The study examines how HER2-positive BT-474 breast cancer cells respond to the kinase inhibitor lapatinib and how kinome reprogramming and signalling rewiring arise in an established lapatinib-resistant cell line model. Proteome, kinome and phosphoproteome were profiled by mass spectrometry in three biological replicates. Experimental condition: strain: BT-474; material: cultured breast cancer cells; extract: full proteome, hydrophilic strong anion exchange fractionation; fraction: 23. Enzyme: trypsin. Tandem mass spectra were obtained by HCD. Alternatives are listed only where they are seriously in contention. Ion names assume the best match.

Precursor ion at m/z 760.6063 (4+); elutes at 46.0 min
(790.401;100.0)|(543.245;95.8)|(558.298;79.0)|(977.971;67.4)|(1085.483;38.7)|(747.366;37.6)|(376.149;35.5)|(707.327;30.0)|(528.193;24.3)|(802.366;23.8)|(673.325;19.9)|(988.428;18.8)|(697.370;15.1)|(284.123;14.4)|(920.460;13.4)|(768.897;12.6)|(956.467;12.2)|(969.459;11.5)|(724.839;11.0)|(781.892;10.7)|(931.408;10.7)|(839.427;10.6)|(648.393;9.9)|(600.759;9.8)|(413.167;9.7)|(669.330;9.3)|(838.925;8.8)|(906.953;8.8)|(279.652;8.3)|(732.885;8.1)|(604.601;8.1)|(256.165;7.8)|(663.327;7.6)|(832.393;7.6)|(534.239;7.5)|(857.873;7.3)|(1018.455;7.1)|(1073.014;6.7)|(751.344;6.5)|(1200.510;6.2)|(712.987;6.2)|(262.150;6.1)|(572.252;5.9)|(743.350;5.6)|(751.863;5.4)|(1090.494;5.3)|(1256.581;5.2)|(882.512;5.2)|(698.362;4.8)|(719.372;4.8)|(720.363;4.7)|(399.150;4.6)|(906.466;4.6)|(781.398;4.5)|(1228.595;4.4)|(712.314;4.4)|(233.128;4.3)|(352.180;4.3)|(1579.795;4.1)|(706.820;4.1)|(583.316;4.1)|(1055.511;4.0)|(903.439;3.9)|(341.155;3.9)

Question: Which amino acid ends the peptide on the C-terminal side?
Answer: Arginine [R].

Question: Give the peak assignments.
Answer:
262.150 y2+ +SR
558.298 y5+ +PAQ
279.652 y5++
673.325 y6+ +D
802.366 y7+ +E
931.408 y8+ +E
988.428 y9+ +G
1085.483 y10+ +P
543.245 y10++
1200.510 y11+ +D
600.759 y11++
256.165 b2+ +(carb)-VL
648.393 b5+ +VHR
882.512 b7+ +PH
583.316 b10++ +GPE
697.370 b12++ +LD
732.885 b13++ +A
1579.795 b14+ +D
790.401 b14++
838.925 b15++ +P
920.460 b16++ +Y
977.971 b17++ +D
534.239 y10-H2O++
781.398 b14-H2O++
781.892 b14-NH3++
969.459 b17-NH3++
284.123 int GPE
376.149 int DPY
399.150 int DADP
413.167 int PGEE
528.193 int PGEED
839.427 b15++ M+1

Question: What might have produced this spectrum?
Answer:
1) (carb)-VLVHRPHGPELDADPYDPGEEDPAQSR	very high

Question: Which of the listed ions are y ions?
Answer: y2, y5, y6, y7, y8, y9, y10 and y11.

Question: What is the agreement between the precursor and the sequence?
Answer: m/z (calc) = 760.6102; error = -5.2 ppm.

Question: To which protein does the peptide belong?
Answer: Nucleolar complex protein 4 homolog (NOC4L, Q9BVI4), residues 403 to 429.